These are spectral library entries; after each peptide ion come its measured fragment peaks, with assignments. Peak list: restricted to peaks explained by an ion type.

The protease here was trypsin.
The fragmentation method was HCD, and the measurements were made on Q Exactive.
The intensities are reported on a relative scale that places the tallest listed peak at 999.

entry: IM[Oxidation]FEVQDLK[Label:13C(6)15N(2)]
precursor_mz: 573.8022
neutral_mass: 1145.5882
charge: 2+
Mz: [101.072, 102.056, 120.081, 137.117, 155.128, 197.129, 261.128, 268.212, 343.163, 383.238, 424.154, 541.799, 610.363, 739.399, 886.478, 969.509, 1033.495]
RelativeIntensity: [256, 291, 901, 999, 672, 305, 486, 545, 83, 264, 77, 104, 213, 209, 637, 127, 83]
label: ["immonium Q", "immonium E", "immonium F", "y1-H2O+", "y1+", "b2-CH4SO+", "b2+", "y2+", "internal-VQD", "y3+", "internal-M[Oxidation]FE", "prec-CH4SO++", "y5+", "y6+", "y7+", "y8-CH4SO+", "y8+"]
Est. probability: 99%

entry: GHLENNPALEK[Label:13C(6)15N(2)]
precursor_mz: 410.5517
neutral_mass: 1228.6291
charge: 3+
Mz: [102.056, 110.072, 137.117, 155.128, 167.093, 195.089, 266.160, 282.181, 283.176, 284.169, 308.171, 397.252, 437.216, 468.293, 551.257, 565.343, 665.301]
RelativeIntensity: [316, 475, 748, 547, 207, 999, 387, 251, 435, 269, 497, 305, 179, 331, 224, 335, 164]
label: ["immonium E", "immonium H", "y1-H2O+", "y1+", "a2+", "b2+", "y2-H2O+", "internal-PAL", "y5++", "y2+", "b3+", "y3+", "b4+", "y4+", "b5+", "y5+", "b6+"]
Est. probability: 99%